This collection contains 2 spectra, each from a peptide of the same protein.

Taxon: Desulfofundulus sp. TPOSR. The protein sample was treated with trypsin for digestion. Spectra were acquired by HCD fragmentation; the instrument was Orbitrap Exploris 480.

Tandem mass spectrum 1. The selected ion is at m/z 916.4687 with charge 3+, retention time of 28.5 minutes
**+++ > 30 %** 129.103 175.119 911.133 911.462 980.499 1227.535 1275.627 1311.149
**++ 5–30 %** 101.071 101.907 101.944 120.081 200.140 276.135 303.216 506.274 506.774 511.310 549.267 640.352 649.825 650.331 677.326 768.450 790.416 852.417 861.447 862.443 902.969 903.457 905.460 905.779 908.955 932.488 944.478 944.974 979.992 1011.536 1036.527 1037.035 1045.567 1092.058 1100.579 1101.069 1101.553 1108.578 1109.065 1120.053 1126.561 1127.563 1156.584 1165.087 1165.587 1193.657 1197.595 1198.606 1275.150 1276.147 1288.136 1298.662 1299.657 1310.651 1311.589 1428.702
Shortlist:
* KAGYEQIAAIFQETADNEKEHAKR (99%)
Assigned peaks: [(101.071, "imm Q"), (120.081, "b3-H2O++"), (175.119, "y1"), (200.140, "b2"), (303.216, "y2"), (506.274, "y8++"), (506.774, "y8++ 13C"), (511.310, "y4"), (549.267, "b5"), (640.352, "y5"), (649.825, "y11++"), (650.331, "y11++ 13C"), (677.326, "b6"), (768.450, "y6"), (790.416, "b7"), (861.447, "b8"), (862.443, "b8 13C"), (932.488, "b9"), (1011.536, "y8"), (1045.567, "b10"), (1126.561, "y9"), (1127.563, "y9 13C"), (1197.595, "y10"), (1198.606, "y10 13C"), (1298.662, "y11"), (1299.657, "y11 13C")]

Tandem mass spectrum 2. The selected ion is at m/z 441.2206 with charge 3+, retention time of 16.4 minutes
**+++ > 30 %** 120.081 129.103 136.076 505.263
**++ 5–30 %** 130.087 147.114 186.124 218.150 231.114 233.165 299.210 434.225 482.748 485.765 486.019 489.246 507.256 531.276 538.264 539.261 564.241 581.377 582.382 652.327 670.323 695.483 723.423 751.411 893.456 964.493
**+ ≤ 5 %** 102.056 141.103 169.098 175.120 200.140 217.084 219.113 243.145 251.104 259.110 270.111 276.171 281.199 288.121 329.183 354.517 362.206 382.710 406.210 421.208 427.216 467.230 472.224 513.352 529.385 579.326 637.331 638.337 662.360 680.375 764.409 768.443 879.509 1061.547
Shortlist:
* NKYTYFASEAK (99%)
Assigned peaks: [(102.056, "imm E"), (120.081, "imm F"), (129.103, "y1-H2O"), (130.087, "y1-NH3"), (136.076, "imm Y"), (147.114, "y1"), (200.140, "y2-H2O"), (217.084, "internal-SE"), (218.150, "y2"), (219.113, "internal-FA"), (243.145, "b2"), (270.111, "internal-ASE-H2O"), (288.121, "internal-ASE"), (329.183, "y3-H2O"), (406.210, "b3"), (434.225, "y4"), (489.246, "b4-H2O"), (505.263, "y5"), (507.256, "b4"), (652.327, "y6"), (670.323, "b5")]

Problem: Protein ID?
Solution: Rubrerythrin (SAMN02745219_03239, A0A1M6LTK3, Desulfofundulus thermosubterraneus).

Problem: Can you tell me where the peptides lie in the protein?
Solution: NKYTYFASEAK (25-35), KAGYEQIAAIFQETADNEKEHAKR (36-59).

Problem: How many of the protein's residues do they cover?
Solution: The coverage comes to 35 of 178 residues, or 20%.